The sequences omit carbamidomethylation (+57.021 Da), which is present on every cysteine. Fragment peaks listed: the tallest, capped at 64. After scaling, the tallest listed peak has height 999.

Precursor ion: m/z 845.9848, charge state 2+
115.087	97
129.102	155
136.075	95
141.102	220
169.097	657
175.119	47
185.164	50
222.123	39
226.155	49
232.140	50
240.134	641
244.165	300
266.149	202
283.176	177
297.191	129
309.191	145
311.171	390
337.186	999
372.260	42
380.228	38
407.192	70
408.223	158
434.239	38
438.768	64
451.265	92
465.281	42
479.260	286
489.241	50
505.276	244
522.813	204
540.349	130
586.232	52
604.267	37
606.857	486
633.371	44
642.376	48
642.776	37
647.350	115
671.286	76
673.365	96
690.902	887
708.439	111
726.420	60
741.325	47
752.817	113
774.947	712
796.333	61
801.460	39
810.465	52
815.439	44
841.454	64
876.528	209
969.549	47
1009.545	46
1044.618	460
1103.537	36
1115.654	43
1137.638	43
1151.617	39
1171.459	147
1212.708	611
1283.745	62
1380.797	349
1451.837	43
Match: AAPAPAPAPAPAPAPAKPK (prob. 0.99)
PTMs: none
Protein: Myosin light chain 1/3, skeletal muscle isoform (MYL1, P05976)
Residues: 16-34
Precursor neutral mass: 1689.955 Da
Order not shown by the fragments: P9-A10, P11-A12, P13-A14, P15-A16, P18-K19
Peak assignments: 244.165 = y(2), 372.260 = y(3), 540.349 = y(5), 708.439 = y(7), 876.528 = y(9), 438.768 = y(9)++, 1044.618 = y(11), 522.813 = y(11)++, 1115.654 = y(12), 1212.708 = y(13), 606.857 = y(13)++, 1283.745 = y(14), 642.376 = y(14)++, 1380.797 = y(15), 690.902 = y(15)++, 1451.837 = y(16), 726.420 = y(16)++, 774.947 = y(17)++, 810.465 = y(18)++, 240.134 = b(3), 311.171 = b(4), 408.223 = b(5), 479.260 = b(6), 647.350 = b(8), 815.439 = b(10), 1151.617 = b(14), 129.102 = y(1)-H2O, 226.155 = y(2)-H2O, 222.123 = b(3)-H2O, 115.087 = a(2), 283.176 = a(4), 380.228 = a(5), 451.265 = a(6), 141.102 = internal AP-CO, 169.097 = internal AP, 266.149 = internal PAP, 297.191 = internal PAK, 337.186 = internal APAP, 434.239 = internal PAPAP, 465.281 = internal PAPAK, 505.276 = internal PAPAPA

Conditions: Organism(s): Homo sapiens. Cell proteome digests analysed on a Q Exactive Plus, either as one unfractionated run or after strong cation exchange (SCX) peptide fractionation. Sample details: method: strong cation exchange fractionation; extract: strong cation exchange peptide fraction; fraction: SCX fraction 3. Fragmentation was carried out by HCD.